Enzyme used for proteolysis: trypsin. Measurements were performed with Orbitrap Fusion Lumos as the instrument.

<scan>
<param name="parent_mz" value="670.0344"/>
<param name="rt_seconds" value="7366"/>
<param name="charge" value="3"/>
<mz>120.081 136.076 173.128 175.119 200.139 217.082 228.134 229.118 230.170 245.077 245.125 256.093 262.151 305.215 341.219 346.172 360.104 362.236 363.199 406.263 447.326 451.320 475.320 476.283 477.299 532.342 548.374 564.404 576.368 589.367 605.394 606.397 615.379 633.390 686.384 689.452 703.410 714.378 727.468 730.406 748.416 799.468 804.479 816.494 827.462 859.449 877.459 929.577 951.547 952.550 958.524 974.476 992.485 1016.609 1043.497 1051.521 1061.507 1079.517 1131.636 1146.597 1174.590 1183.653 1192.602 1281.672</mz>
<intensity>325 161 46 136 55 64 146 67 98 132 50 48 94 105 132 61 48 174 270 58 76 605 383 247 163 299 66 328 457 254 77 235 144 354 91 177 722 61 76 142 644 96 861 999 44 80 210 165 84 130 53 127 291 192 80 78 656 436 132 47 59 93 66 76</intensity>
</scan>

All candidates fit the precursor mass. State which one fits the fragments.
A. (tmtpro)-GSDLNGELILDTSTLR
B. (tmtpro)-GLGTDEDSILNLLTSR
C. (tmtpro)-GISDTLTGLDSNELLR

B, sequence (tmtpro)-GLGTDEDSILNLLTSR. Matched b and y fragment ions: 3 for A, 19 for B and 3 for C.

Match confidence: high, 99%
Annotated peaks:
* 175.119 = y1
* 200.139 = LN-CO internal
* 217.082 = TD internal
* 228.134 = LN internal
* 245.077 = DE internal
* 245.125 = y2-NH3
* 262.151 = y2
* 305.215 = whole tag
* 341.219 = ILN internal
* 346.172 = y3-NH3
* 360.104 = DED internal
* 362.236 = b1
* 363.199 = y3
* 447.326 = a2
* 475.320 = b2
* 476.283 = y4
* 532.342 = b3
* 589.367 = y5
* 605.394 = a4
* 615.379 = b4-H2O
* 633.390 = b4
* 686.384 = y6-NH3
* 703.410 = y6
* 730.406 = b5-H2O
* 748.416 = b5
* 799.468 = y7-NH3
* 816.494 = y7
* 859.449 = b6-H2O
* 877.459 = b6
* 929.577 = y8
* 974.476 = b7-H2O
* 992.485 = b7
* 1016.609 = y9
* 1051.521 = a8
* 1061.507 = b8-H2O
* 1079.517 = b8
* 1131.636 = y10
* 1174.590 = b9-H2O
* 1192.602 = b9
Probable second peptide in the scan: (tmtpro)-TAVLDFVDDYLK(tmtpro), charge 3, m/z 669.71; its peaks: y1 451.320, b2 477.299, y2 564.404, b3 576.368, b4 689.452, y3 727.468, b5 804.479, b6 951.547